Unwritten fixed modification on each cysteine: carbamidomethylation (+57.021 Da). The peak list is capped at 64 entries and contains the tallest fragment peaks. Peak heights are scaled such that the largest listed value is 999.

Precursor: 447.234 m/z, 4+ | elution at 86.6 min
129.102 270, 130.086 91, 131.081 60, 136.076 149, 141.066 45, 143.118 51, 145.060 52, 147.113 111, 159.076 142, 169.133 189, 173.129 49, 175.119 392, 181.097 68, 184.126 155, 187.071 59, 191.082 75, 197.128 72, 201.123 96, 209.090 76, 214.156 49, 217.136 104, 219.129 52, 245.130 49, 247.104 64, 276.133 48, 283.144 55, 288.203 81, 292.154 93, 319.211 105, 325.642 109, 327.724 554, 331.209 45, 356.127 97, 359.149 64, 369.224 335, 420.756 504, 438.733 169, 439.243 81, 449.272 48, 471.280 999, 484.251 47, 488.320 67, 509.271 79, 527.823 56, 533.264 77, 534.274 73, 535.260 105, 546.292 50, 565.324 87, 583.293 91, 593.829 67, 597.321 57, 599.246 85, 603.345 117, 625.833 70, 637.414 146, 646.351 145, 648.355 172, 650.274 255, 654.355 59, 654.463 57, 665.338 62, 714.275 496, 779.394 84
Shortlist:
  EPM(+15.99)KDDITGEPLIRR [0.90]
Modifications: oxidation on M3 | Molecular formula: C75H128N22O26S | Calculated monoisotopic mass: 1784.9091 Da | Matched intensity: 45% | Bond coverage: 5 of 14 | Source protein: Adenylate kinase 2, mitochondrial (AK2, P54819) | Protein positions: 161-175 | Organism: Homo sapiens | Order not fixed by the main ion series: E1-D6, G9-E10, P11-R14
Ions assigned: 131.081 [int. TG-CO]; 141.066 [int. TG-H2O]; 159.076 [int. TG]; 175.119 [y1]; 187.071 [int. GE]; 209.090 [b2-H2O]; 319.211 [y5-NH3 2+]; 327.724 [y5 2+]; 356.127 [b3-H2O]; 420.756 [y7 2+]; 471.280 [y8 2+]; 527.823 [y9 2+]; 599.246 [b5-H2O]; 637.414 [y5-NH3]; 714.275 [b6-H2O]

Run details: The material is from Homo sapiens. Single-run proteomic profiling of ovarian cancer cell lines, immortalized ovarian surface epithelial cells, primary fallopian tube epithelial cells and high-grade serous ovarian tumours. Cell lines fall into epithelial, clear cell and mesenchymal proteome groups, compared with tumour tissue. Recorded for this sample: material: high-grade serous ovarian tumour tissue; clinical group: high-grade serous ovarian cancer. The digest was prepared with trypsin. Dissociation method: HCD.